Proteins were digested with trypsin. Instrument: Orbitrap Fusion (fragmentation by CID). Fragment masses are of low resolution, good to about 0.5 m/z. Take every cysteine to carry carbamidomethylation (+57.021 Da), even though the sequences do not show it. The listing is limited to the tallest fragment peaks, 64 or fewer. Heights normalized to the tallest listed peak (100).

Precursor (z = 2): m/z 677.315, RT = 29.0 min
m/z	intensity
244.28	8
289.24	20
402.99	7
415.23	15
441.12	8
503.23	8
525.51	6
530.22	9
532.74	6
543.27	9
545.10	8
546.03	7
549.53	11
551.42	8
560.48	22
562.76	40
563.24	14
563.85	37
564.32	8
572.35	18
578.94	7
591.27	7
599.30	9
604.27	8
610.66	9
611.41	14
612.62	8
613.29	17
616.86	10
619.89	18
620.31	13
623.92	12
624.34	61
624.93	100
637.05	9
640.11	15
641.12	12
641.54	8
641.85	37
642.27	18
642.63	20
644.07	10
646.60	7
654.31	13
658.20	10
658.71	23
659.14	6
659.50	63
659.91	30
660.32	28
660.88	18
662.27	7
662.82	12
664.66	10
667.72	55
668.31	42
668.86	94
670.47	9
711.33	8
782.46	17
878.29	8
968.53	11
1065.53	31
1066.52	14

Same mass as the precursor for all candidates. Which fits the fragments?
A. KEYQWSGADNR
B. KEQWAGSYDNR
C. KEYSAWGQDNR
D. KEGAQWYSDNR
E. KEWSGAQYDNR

B.

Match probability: 0.99
Fragment assignments: y_2 (289.24), b_4 (572.35), y_10-H2O++ (604.27), y_10++ (613.29), y_5 (654.31), prec-H2O++ (668.31), y_6 (711.33), y_7 (782.46), y_8 (968.53), b_9 (1065.53), b_9 isotope (1066.52)